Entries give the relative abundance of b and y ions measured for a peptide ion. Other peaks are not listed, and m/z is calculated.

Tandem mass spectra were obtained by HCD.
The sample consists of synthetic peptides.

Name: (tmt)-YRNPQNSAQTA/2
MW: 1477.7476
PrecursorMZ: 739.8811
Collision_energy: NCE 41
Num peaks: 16
191.10 323 y2
393.23 138 b1
444.75 338 b5 2+
501.77 938 b6 2+
545.29 999 b7 2+
549.33 338 b2
580.80 630 b8 2+
644.83 722 b9 2+
663.38 369 b3
760.43 108 b4
888.49 215 b5
1002.53 323 b6
1086.53 108 y10
1089.56 353 b7
1160.60 400 b8
1288.66 138 b9

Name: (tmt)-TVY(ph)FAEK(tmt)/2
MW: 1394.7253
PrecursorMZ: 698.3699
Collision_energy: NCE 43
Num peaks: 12
331.22 999 b1
376.28 909 y1
430.29 639 b2
505.32 490 y2
576.36 549 y3
673.32 330 b3
723.42 420 y4
820.38 170 b4
891.42 190 b5
966.45 170 y5
1020.46 120 b6
1065.52 120 y6

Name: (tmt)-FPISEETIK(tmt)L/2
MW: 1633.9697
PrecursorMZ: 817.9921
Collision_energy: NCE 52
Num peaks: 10
377.24 999 b1
474.29 200 b2
489.36 390 y2
587.38 80 b3
602.44 60 y3
674.41 70 b4
703.49 40 y4
803.45 60 b5
832.53 20 y5
932.49 40 b6